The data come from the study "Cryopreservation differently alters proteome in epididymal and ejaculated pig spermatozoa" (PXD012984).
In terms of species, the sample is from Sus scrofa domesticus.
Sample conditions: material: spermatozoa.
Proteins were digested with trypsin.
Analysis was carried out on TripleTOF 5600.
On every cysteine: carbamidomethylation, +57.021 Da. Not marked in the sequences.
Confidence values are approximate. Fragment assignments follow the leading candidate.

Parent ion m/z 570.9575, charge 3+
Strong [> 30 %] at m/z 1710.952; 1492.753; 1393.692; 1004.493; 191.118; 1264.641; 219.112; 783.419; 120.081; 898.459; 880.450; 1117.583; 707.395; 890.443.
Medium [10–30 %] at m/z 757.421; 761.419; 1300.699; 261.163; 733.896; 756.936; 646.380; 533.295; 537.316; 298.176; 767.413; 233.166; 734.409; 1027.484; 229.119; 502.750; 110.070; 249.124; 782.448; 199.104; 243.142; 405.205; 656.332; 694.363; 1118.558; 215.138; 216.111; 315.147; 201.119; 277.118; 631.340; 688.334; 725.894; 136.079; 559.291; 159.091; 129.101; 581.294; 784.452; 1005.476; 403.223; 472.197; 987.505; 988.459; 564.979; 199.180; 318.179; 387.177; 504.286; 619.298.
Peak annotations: 405.205 (y3 +EEK); 533.295 (y4 +K); 646.380 (y5 +I); 890.443 (y7 +DE); 1004.493 (y8 +N); 502.750 (y8^2); 1117.583 (y9 +L); 559.291 (y9^2); 1264.641 (y10 +F); 1393.692 (y11 +E); 1492.753 (y12 +V); 219.112 (b2 +AF); 318.179 (b3 +V); 129.101 (y1-H2O); 757.421 (y6-H2O); 688.334 (y11-H2O^2); 191.118 (a2); 229.119 (internal-VE); 233.166 (internal-FL-CO); 249.124 (internal-EF-CO); 261.163 (internal-FL); 277.118 (internal-EF); 120.081 (immonium F)
Interpretation: AFVEFLNDEIKEEK (confidence 99%)
Molecular formula: C78H119N17O26
Monoisotopic mass: 1709.8512 Da
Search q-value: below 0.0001